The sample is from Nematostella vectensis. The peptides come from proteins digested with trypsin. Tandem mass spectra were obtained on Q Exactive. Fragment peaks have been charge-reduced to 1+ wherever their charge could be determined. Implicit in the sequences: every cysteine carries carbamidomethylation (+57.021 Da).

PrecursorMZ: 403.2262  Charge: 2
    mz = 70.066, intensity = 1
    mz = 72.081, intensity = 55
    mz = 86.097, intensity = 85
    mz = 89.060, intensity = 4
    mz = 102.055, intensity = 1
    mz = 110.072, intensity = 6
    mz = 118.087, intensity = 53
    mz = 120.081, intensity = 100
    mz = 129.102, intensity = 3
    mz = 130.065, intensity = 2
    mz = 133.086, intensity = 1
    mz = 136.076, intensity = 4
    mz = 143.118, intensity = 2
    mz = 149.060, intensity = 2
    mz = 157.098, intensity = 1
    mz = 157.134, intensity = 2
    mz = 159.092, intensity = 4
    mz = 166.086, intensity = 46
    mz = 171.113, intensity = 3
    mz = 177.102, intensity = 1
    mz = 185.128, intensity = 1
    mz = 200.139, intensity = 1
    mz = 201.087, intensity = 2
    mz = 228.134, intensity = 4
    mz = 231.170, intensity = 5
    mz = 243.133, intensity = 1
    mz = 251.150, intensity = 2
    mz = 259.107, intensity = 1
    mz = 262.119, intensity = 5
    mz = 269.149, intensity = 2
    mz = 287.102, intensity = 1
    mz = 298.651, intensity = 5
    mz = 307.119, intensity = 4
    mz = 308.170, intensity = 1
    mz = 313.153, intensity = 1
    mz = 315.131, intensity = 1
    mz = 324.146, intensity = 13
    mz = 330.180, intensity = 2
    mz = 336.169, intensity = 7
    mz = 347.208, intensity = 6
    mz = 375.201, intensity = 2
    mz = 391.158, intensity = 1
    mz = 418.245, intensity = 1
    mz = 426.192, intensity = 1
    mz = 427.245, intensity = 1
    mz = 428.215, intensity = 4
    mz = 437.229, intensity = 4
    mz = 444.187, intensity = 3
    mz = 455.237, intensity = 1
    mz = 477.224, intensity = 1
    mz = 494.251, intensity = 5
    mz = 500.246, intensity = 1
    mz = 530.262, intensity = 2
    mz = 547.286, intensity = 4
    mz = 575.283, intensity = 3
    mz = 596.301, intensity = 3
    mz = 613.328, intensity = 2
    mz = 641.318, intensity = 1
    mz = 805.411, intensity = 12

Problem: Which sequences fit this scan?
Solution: FGGIEALV
ID confidence: good, 85%
Competing matches: none of these (speculative, 15%)

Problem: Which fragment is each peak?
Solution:
| m/z | ion |
|---|---|
| 72.081 | imm. V |
| 86.097 | imm. L/I |
| 102.055 | imm. E |
| 118.087 | y1 |
| 120.081 | imm. F |
| 143.118 | int GI-CO |
| 157.134 | int AL-CO |
| 171.113 | int GI |
| 177.102 | a2 |
| 185.128 | int AL |
| 201.087 | int EA |
| 228.134 | int GGI |
| 231.170 | y2 |
| 243.133 | int IE |
| 262.119 | b3 |
| 347.208 | a4 |
| 375.201 | b4 |
| 547.286 | a6 |
| 575.283 | b6 |

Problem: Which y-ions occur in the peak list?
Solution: y1 and y2.